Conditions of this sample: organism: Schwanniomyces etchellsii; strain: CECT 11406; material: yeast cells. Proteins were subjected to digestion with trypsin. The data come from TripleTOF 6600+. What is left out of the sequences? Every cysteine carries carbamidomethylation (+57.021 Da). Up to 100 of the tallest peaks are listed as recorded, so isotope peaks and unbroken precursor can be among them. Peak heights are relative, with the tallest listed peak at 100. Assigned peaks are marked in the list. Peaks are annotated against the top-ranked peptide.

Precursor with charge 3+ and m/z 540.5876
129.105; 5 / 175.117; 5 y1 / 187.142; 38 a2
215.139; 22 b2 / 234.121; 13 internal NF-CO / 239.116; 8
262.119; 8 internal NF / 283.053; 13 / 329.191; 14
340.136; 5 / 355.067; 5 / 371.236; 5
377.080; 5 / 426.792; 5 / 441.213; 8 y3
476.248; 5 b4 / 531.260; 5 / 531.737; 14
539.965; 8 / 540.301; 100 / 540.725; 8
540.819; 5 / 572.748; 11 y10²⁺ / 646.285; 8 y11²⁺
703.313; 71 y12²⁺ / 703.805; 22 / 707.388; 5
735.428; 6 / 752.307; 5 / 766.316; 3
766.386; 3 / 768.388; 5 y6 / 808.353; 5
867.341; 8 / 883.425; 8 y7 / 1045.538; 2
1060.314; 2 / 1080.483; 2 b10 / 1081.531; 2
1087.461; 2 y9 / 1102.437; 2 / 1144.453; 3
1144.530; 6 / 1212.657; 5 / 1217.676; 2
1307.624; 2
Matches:
* TINFGGM[+15.9949]DEVVHER, probability 99%
Elemental formula: C68H106N20O24S
Calculated mass: 1618.7410 Da
Share of listed intensity explained: 41%
Observed mass: 1618.741 Da
Residues the ladder does not order: T1-I2, G6-M7, E9-V10, H12-E13